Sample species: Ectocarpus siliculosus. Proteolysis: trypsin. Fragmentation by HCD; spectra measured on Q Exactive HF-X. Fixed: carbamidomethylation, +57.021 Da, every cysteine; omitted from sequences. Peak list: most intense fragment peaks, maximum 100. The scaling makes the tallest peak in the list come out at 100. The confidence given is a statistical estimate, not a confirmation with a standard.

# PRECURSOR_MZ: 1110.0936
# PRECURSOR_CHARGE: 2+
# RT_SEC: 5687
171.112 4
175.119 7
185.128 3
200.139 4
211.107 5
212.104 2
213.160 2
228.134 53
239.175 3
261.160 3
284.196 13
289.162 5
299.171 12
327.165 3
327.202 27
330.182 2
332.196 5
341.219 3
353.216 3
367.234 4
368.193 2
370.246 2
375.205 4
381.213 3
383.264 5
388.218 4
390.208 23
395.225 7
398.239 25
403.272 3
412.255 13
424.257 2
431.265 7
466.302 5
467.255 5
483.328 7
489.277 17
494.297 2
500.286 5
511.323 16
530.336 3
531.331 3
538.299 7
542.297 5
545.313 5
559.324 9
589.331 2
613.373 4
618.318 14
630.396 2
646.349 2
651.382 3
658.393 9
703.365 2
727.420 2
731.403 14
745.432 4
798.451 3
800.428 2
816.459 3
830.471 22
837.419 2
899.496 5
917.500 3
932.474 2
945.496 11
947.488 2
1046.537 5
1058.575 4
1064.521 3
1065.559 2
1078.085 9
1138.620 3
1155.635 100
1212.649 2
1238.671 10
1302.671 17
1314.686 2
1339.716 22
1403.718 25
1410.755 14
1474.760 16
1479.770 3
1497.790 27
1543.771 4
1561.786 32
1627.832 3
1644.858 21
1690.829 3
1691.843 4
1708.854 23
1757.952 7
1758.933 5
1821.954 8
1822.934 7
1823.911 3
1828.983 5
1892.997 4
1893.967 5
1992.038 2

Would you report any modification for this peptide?
Yes, the peptide has oxidation on M10.

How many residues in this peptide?
It contains 20 residues.

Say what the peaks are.
y_1 +R at 175.12; y_2 +N at 289.16; y_3 +T at 390.21; y_4 +V at 489.28; y_5 +E at 618.32; y_6 +L at 731.40; y_7 +V at 830.47; y_8 +D at 945.50; y_9 +L at 1058.58; y_10 +P at 1155.64; y_11 +M(+15.99) at 1302.67; y_12 +T at 1403.72; y_13 +A at 1474.76; y_14 +S at 1561.79; y_15 +F at 1708.85; y_16 +L at 1821.95; y_18 +VA at 1992.04; b_2 +VQ at 228.13; b_3 +V at 327.20; b_4 +A at 398.24; b_5 +L at 511.32; b_6 +F at 658.39; b_8 +SA at 816.46; b_9 +T at 917.50; y_11-CH4SO at 1238.67; y_12-CH4SO at 1339.72; y_13-CH4SO at 1410.76; y_14-CH4SO at 1497.79; y_14-H2O at 1543.77; y_15-CH4SO at 1644.86; y_15-H2O at 1690.83; y_15-NH3 at 1691.84; y_17-CH4SO at 1828.98; b_2-NH3 at 211.11; b_4-NH3 at 381.21; b_5-NH3 at 494.30; b_8-H2O at 798.45; b_9-H2O at 899.50; b_10-H2O at 1046.54; a_2 at 200.14; a_4 at 370.25; a_5 at 483.33; a_6 at 630.40; parent-CH4SO++ at 1078.09; internal VA at 171.11; internal AL at 185.13; internal VL at 213.16; internal LF at 261.16; internal VAL at 284.20; internal QVA at 299.17; internal ALF at 332.20; internal QVAL at 412.26; internal VALF at 431.27

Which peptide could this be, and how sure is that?
VQVALFSATM(+15.99)PLDVLEVTNR [99%]

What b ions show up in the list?
b2, b3, b4, b5, b6, b8 and b9.

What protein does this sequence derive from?
RNA helicase (EIF4A, D7FQL1), residues 205 to 224.

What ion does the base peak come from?
The peak at m/z 1155.635 is assigned to y_10, which represents the last 10 residues (PLDVLEVTNR), charge 1+.

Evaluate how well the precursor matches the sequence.
Calculation gives m/z 1110.0907, hence an error of +2.7 ppm.